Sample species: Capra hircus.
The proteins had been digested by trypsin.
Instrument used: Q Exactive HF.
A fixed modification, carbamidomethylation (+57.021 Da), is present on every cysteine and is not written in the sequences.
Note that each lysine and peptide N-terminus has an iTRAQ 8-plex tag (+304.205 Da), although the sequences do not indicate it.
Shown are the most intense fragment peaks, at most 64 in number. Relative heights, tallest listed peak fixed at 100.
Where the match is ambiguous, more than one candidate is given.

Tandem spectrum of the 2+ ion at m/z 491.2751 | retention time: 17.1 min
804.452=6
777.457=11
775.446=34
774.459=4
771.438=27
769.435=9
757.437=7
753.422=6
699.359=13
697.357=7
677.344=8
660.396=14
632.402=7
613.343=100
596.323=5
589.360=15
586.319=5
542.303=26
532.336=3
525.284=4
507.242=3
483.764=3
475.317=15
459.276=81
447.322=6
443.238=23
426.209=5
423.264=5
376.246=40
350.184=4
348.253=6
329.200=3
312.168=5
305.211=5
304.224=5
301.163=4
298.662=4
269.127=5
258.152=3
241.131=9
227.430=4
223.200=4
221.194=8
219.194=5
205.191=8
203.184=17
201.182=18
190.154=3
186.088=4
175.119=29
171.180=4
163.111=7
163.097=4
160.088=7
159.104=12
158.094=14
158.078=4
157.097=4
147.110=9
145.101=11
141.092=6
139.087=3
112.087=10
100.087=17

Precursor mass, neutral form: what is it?
980.536 Da, which is the difference m/z − 1.00728 multiplied by 2.

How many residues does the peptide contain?
The peptide is 7 residues long.

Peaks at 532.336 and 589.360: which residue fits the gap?
The residue matching the gap of 57.024 is glycine (G), residue mass 57.021.

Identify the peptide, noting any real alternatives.
#1 AVGGAM[+15.9949]R (firm)

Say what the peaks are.
ion	m/z
y(1)	175.119
y(5)	507.242
b(1)	376.246
b(2)	475.317
b(3)	532.336
b(4)	589.360
b(5)	660.396
y(1)-NH3	158.094
y(5)-CH4SO	443.238
y(6)-CH4SO	542.303
a(1)	348.253
a(2)	447.322
a(5)	632.402
p-CH4SO^2+	459.276
Imm-R-NH3	112.087
intact tag	305.211

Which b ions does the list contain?
b1, b2, b3, b4 and b5.